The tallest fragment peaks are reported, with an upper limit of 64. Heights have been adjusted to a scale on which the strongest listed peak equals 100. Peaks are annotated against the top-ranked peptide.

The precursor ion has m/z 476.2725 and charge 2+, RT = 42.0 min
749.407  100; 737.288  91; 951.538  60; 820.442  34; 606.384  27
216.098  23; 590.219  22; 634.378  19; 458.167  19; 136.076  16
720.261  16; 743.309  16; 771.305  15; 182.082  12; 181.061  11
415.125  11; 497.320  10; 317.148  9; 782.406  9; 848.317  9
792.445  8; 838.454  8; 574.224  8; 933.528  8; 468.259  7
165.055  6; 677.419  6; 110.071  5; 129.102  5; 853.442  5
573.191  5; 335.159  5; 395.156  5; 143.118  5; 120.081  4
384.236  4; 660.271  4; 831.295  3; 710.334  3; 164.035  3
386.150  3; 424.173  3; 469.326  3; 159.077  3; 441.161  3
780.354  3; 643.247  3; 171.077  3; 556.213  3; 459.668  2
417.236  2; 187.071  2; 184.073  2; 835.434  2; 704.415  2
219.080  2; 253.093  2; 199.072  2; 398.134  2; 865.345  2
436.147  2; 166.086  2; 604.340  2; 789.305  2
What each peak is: 110.071 = immonium H, 384.236 = b3, 469.326 = a4, 497.320 = b4, 606.384 = a5, 634.378 = b5, 749.407 = b6, 792.445 = a7, 820.442 = b7, 838.454 = y7, 951.538 = precursor
Match: IRNLHDAL, 99%
Elemental formula: C41H70N14O12; Calculated mass: 950.5298 Da; Matched intensity: 40%; Bonds covered: 6 of 7; Protein match: Elongator complex protein 3 (ELP3, Q9H9T3); Precursor neutral mass: 950.530 Da

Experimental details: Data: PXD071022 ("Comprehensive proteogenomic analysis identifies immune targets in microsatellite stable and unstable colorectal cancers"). Species sampled: Homo sapiens. The sample: material: primary tumor tissue (colon); clinical group: colorectal adenocarcinoma; extract: HLA class I peptides (W6/32 immunoprecipitation). No protease was added before measurement. The mass spectrometer was Orbitrap Ascend.